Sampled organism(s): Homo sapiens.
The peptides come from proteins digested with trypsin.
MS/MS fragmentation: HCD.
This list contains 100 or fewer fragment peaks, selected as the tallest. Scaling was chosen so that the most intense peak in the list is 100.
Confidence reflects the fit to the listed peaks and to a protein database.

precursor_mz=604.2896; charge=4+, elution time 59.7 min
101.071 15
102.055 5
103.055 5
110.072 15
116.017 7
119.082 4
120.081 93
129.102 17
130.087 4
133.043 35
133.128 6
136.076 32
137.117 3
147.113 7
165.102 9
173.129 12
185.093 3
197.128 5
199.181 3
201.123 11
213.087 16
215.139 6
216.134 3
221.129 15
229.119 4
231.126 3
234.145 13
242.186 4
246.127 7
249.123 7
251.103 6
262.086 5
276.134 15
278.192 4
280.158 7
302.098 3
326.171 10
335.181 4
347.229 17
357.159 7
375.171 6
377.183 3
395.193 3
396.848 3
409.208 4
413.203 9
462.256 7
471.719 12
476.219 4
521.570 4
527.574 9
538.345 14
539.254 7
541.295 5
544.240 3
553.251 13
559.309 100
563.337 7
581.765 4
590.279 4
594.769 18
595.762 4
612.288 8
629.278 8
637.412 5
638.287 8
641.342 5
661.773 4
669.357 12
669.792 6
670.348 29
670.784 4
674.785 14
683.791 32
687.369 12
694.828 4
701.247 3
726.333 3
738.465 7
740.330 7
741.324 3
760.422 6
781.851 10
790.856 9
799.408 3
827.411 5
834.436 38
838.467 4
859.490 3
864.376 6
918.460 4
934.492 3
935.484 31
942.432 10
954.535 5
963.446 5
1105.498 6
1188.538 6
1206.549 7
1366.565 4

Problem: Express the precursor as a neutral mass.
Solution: The calculation (m/z − 1.00728) × 4 returns 2413.129 Da.

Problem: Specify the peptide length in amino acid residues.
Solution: The peptide has 20 residues.

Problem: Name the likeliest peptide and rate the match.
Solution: IKHFDGEDYTC[Carbamidomethyl]ITFQPDLSK (high)

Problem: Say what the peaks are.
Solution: y1 = 147.113 | y2 = 234.145 | y3 = 347.229 | y4 = 462.256 | y5 = 559.309 | y5^2 = 280.158 | y6 = 687.369 | y7 = 834.436 | y8 = 935.484 | b2 = 242.186 | b5 = 641.342 | b7 = 827.411 | b8 = 942.432 | b8^2 = 471.719 | b9 = 1105.498 | b9^2 = 553.251 | b10 = 1206.549 | b11 = 1366.565 | b11^2 = 683.791 | b12^2 = 740.330 | b13^2 = 790.856 | b13^3 = 527.574 | y1-H2O = 129.102 | y1-NH3 = 130.087 | y2-H2O = 216.134 | y5-H2O = 541.295 | y6-H2O = 669.357 | y6-NH3 = 670.348 | y6-H2O^2 = 335.181 | y7-NH3^2 = 409.208 | y8-NH3 = 918.460 | b10-H2O = 1188.538 | b10-H2O^2 = 594.769 | b11-H2O^2 = 674.785 | b13-H2O^2 = 781.851 | a7 = 799.408 | int(LS-CO) = 173.129 | int(PD-CO) = 185.093 | int(IT-H2O) = 197.128 | int(LS) = 201.123 | int(PD) = 213.087 | int(IT) = 215.139 | int(TF-CO) = 221.129 | int(DL) = 229.119 | int(TF) = 249.123 | int(TC[Carbamidomethyl]) = 262.086 | int(FQ) = 276.134 | int(DGE) = 302.098 | int(PDL) = 326.171 | int(TC[Carbamidomethyl]I-H2O) = 357.159 | int(TC[Carbamidomethyl]I) = 375.171 | int(TFQ) = 377.183 | int(PDLS) = 413.203 | int(TC[Carbamidomethyl]IT) = 476.219 | Imm-Q = 101.071 | Imm-E = 102.055 | Imm-H = 110.072 | Imm-F = 120.081 | Imm-C(cam) = 133.043 | Imm-Y = 136.076

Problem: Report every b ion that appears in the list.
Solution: b2, b5, b7, b8, b9, b10, b11, b12 and b13.